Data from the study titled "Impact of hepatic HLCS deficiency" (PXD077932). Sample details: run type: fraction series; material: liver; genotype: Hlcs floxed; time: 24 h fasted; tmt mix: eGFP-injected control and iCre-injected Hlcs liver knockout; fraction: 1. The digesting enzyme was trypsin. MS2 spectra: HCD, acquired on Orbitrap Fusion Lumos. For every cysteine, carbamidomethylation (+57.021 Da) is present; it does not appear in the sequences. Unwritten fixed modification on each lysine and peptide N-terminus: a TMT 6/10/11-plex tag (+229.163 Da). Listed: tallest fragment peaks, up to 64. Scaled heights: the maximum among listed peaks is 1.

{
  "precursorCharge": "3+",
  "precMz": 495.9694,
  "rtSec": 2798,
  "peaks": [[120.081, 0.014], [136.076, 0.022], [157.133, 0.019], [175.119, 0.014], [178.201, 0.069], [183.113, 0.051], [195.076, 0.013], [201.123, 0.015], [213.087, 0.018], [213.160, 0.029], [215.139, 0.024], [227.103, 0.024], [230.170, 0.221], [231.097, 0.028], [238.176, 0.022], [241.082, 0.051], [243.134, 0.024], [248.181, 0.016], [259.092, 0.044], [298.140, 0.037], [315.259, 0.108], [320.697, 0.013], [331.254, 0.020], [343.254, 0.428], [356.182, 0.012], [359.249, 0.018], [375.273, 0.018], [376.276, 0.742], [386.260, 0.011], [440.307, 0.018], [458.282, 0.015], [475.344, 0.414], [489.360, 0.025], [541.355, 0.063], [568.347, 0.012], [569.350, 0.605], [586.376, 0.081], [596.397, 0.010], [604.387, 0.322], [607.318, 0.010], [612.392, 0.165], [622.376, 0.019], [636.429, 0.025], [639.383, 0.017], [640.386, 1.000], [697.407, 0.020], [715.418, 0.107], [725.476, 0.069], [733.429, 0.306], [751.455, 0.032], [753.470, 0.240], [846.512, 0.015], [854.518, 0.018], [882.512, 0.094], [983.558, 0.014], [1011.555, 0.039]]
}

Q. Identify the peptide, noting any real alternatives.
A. LPEAIEEVK [99%]

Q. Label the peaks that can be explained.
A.
y1+	376.276
y2+	475.344
y2++	238.176
y3+	604.387
y4+	733.429
y5+	846.512
b1+	343.254
b2+	440.307
b3+	569.350
b4+	640.386
b5+	753.470
b6+	882.512
b7+	1011.555
y1-NH3+	359.249
y3-H2O+	586.376
y4-H2O+	715.418
b4-H2O+	622.376
a1+	315.259
a3+	541.355
a4+	612.392
a5+	725.476
a6+	854.518
a7+	983.558
int(IE-CO)	215.139
int(PE)	227.103
int(EE-CO)	231.097
int(EE-H2O)	241.082
int(IE)	243.134
int(EE)	259.092
int(PEA)	298.140
intact tag	230.170

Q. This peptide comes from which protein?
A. Glyoxylate reductase/hydroxypyruvate reductase (Grhpr, Q91Z53), residues 126 to 134.

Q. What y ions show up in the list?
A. y1, y2, y3, y4 and y5.

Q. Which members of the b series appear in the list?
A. b1, b2, b3, b4, b5, b6 and b7.